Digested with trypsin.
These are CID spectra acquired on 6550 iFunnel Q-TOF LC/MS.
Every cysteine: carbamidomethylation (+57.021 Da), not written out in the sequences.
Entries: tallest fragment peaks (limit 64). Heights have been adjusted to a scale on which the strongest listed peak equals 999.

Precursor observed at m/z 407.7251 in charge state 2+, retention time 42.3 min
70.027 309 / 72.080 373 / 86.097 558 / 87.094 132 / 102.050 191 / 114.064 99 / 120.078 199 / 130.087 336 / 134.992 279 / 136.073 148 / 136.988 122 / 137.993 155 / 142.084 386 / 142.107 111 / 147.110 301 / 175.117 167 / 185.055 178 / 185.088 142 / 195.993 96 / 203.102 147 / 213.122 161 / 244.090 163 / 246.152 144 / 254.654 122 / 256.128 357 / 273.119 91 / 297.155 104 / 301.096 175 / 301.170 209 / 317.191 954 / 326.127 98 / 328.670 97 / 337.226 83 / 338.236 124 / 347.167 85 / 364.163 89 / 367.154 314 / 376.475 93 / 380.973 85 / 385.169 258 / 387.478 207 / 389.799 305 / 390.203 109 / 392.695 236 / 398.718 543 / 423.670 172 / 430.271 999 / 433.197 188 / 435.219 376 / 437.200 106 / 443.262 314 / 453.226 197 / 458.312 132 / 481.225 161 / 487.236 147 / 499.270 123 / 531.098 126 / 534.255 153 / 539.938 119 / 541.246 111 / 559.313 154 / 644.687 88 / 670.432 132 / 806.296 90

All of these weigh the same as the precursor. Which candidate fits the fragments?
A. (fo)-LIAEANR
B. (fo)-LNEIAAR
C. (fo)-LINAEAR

B: (fo)-LNEIAAR. Matched b and y ions: 2 for A, 8 for B and 3 for C.

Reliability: 90%
Peak identities: 175.117 y1, 246.152 y2, 317.191 y3, 430.271 y4, 559.313 y5, 142.084 b1, 256.128 b2, 385.169 b3, 328.670 y6-NH3^2, 367.154 b3-H2O, 481.225 b4-NH3, 398.718 precursor-H2O^2, 86.097 imm. L/I